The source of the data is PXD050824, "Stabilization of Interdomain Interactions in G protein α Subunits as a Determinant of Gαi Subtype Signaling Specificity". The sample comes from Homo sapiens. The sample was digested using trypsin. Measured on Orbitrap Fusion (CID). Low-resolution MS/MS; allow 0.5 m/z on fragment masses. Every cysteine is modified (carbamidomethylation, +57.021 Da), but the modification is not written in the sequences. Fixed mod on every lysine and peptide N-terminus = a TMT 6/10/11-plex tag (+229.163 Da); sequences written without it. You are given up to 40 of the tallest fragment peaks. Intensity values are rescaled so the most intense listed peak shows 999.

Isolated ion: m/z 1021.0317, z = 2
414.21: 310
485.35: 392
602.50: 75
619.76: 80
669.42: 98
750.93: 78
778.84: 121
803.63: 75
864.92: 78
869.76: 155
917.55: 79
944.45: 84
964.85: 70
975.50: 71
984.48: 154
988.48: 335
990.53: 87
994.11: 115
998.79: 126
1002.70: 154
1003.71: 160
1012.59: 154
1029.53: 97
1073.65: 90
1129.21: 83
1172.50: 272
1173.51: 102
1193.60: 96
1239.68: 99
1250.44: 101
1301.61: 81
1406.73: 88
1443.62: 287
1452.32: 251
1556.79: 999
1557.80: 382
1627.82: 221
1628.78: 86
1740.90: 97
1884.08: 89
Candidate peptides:
1) ALAPSAECPIAEENLAR [0.99]
Theoretical neutral mass: 2040.0513 Da
Mass error: -1.2 ppm
Matched intensity: 55%
Cleavages seen: 9 of 16
Source protein: Germinal-center associated nuclear protein (MCM3AP, O60318)
Residues: 1278-1294
Organism: Homo sapiens
Observed mass: 2040.049 Da
Residues the ladder does not order: P4-S5, P9-I10, A11-E12, E13-R17
Marked peaks: 1556.79: y14, 485.35: b3, 1557.80: y14 iso1, 414.21: b2, 1172.50: y10, 1627.82: y15, 1012.59: y9, 778.84: y14^2, 1173.51: y10 iso1, 1239.68: b10, 669.42: b5, 1029.53: b8, 1740.90: y16, 1628.78: y15 iso1, 1301.61: y11, 602.50: y5